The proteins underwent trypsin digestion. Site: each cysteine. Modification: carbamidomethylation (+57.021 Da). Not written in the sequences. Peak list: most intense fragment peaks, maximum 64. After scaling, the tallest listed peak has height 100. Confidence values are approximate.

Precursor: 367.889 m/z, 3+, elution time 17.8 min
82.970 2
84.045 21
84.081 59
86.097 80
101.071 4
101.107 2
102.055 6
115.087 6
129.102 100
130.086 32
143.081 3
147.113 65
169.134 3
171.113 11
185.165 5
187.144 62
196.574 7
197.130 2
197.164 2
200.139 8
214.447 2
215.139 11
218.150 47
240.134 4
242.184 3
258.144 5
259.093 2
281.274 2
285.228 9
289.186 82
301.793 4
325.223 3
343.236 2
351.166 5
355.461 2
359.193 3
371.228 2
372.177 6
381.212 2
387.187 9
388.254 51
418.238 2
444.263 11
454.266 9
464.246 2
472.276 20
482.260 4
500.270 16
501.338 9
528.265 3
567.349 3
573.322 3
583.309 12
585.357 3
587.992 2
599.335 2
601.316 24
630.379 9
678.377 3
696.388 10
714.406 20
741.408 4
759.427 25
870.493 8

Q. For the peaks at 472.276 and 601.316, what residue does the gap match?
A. gap=129.040; residue=glutamate (E); residue mass=129.043

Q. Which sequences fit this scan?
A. TLKEELVAAK
Confidence in the match: very high

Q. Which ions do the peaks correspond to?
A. immonium E-18 = 84.045, immonium K-17 = 84.081, immonium L/I = 86.097, immonium K = 101.107, immonium E = 102.055, int. AA-28 = 115.087, y1-18 = 129.102, y1-17 = 130.086, int. AA = 143.081, y1 = 147.113, int. VA = 171.113, a2 = 187.144, b2-18 = 197.130, y2-18 = 200.139, b2 = 215.139, y2 = 218.150, int. KE-18 = 240.134, int. LK = 242.184, int. KE = 258.144, int. EE = 259.093, y3 = 289.186, b3-18 = 325.223, b3 = 343.236, y4-17 = 371.228, int. EEL = 372.177, int. KEE = 387.187, y4 = 388.254, y8^2+ = 444.263, b4-18 = 454.266, b4 = 472.276, int. LKEE = 500.270, y5 = 501.338, a5 = 573.322, b5-18 = 583.309, b5 = 601.316, y6 = 630.379, b6-18 = 696.388, b6 = 714.406, y7-18 = 741.408, y7 = 759.427, y8-17 = 870.493

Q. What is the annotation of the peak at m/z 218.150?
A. The ion y2 accounts for m/z 218.150: the last 2 residues (AK), charge 1+.

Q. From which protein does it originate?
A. GRIP domain-containing protein (SMACR_06837, A0A8S8ZL06), residues 329 to 338.

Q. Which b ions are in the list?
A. b2, b3, b4, b5 and b6.